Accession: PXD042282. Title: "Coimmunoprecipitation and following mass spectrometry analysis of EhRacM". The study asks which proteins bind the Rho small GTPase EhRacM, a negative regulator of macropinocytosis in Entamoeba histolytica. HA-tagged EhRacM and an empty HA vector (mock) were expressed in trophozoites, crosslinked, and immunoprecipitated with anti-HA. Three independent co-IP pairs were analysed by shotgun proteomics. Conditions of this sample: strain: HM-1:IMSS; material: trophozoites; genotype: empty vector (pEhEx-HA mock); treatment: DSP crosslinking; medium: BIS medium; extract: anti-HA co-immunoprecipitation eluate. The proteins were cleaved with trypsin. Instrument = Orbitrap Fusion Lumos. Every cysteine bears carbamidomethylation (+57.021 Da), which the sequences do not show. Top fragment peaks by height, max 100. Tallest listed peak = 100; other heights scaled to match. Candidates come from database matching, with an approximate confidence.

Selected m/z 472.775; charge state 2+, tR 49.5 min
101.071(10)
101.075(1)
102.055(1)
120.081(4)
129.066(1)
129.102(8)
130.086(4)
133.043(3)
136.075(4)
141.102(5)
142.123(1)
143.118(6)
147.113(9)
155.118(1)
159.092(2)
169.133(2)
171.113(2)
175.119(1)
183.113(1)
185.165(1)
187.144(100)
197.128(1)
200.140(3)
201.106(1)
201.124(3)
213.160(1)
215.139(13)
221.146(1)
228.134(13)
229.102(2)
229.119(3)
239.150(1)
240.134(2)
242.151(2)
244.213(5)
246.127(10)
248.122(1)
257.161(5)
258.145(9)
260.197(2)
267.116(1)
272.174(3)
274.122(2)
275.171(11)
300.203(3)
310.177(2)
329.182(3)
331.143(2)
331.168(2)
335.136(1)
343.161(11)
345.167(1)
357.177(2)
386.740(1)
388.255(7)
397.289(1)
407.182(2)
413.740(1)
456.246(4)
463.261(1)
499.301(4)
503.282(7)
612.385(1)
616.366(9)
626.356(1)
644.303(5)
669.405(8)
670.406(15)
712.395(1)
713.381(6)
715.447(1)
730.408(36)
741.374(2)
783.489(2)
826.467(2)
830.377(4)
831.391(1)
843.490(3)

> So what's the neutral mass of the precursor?
With 1.00728 as the proton mass, (m/z − 1.00728) × 2 = 943.535 Da.

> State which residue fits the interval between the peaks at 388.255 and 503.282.
Measured gap 115.027 versus residue mass 115.027: a match to aspartate (D).

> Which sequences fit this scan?
TLNLDIQK (0.99)

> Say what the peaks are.
Q immonium 101.071
y1-H2O 129.102
y1-NH3 130.086
y1 147.113
a2 187.144
b2-H2O 197.128
internal LN-CO 200.140
internal LD-CO 201.124
b2 215.139
internal LN 228.134
internal LD 229.119
internal IQ 242.151
y2-H2O 257.161
y2-NH3 258.145
y2 275.171
b3 329.182
internal NLD 343.161
internal DIQ 357.177
y3 388.255
y7-NH3^2 413.740
internal LNLD 456.246
y4 503.282
y5 616.366
y6-H2O 712.395
y6-NH3 713.381
y6 730.408
y7-NH3 826.467
y7 843.490

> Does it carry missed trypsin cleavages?
No missed cleavages.

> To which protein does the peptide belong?
Uncharacterized protein (EHI_044360, C4M783), residues 44 to 51.

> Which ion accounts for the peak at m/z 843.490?
Assignment for m/z 843.490: y7, i.e. the last 7 residues (LNLDIQK), charge 1+.